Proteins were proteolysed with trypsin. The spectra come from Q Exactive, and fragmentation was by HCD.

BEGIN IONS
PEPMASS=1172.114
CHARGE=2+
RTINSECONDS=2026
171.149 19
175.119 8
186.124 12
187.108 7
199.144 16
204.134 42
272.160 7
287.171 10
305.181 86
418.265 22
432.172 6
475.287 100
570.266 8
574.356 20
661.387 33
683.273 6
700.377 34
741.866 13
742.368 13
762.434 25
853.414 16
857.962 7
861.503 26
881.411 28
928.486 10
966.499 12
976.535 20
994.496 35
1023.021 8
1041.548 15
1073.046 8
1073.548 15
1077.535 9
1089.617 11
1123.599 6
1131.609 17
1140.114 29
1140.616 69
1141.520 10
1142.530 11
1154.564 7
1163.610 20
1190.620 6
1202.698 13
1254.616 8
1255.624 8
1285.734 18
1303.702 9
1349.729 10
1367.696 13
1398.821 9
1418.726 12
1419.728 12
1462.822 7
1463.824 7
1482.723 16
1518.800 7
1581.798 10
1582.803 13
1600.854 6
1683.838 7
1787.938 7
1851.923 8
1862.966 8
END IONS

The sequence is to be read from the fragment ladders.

Given a precursor m/z of 1172.114 and a charge of 2+, the neutral mass equals 2342.213 Da.

y ladder, starting at 19.018 for water plus a proton, read from the C-terminus:
y2 204.134: +185.116 = a gap that fits G + K (order open)
y3 305.181: +101.047 = T
y4 418.265: +113.084 = L/I
y5 475.287: +57.022 = G
y6 574.356: +99.069 = V
y7 661.387: +87.031 = S
y8 762.434: +101.047 = T
y9 861.503: +99.069 = V
y10 976.535: +115.032 = D
y11 1089.617: +113.082 = L/I
y12 1202.698: +113.081 = L/I
y13 1349.729: +147.031 = M(+15.99)
y14 1462.822: +113.093 = L/I
Subtracting the last y ion from MH+: 880.40 = a stretch that the mass alone does not identify

b-ion series, N-terminus onward, starting at 1.007 (a proton):
b2 199.144: +198.137 = perhaps V + V
b? 881.411: +682.267 = a stretch that the mass alone does not identify
b? 994.496: +113.085 = L/I
b? 1141.520: +147.024 = M(+15.99)
b? 1254.616: +113.096 = L/I
b? 1367.696: +113.080 = L/I
b? 1482.723: +115.027 = D
b? 1581.798: +99.075 = V

That gives <198.137><682.267>LM(ox)LLDVTSVGLT<185.116>; these steps do not settle the rest. L stands for leucine or isoleucine, which have the same mass.

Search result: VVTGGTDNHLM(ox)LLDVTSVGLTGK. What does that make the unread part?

198.137 Da is VV, whose residues add up to 198.137.
682.267 Da is TGGTDNH, whose residues add up to 682.267.
185.116 Da is GK, whose residues add up to 185.116.
The peptide's calculated mass is 2342.215 Da.

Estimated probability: 99%
Labelled peaks: 204.134 = y2, 305.181 = y3, 418.265 = y4, 475.287 = y5, 574.356 = y6, 661.387 = y7, 762.434 = y8, 861.503 = y9, 976.535 = y10, 1089.617 = y11, 1202.698 = y12, 1349.729 = y13, 1462.822 = y14, 1073.046 = y21^2+, 199.144 = b2, 881.411 = b9, 994.496 = b10, 1141.520 = b11, 1254.616 = b12, 1367.696 = b13, 1482.723 = b14, 741.866 = b14^2+, 1581.798 = b15, 186.124 = y2-H2O, 187.108 = y2-NH3, 287.171 = y3-H2O, 1285.734 = y13-CH4SO, 1398.821 = y14-CH4SO, 1077.535 = b11-CH4SO, 1190.620 = b12-CH4SO, 1303.702 = b13-CH4SO, 1418.726 = b14-CH4SO, 1851.923 = b18-NH3, 171.149 = a2, 853.414 = a9, 966.499 = a10, 1140.114 = prec-CH4SO^2+, 1163.610 = prec-NH3^2+, 272.160 = int(GLT), 742.368 = b14^2+ iso1, 1073.548 = y21^2+ iso1, 1140.616 = prec-CH4SO^2+ iso1, 1142.530 = b11 iso1, 1255.624 = b12 iso1, 1419.728 = b14-CH4SO iso1, 1463.824 = y14 iso1, 1582.803 = b15 iso1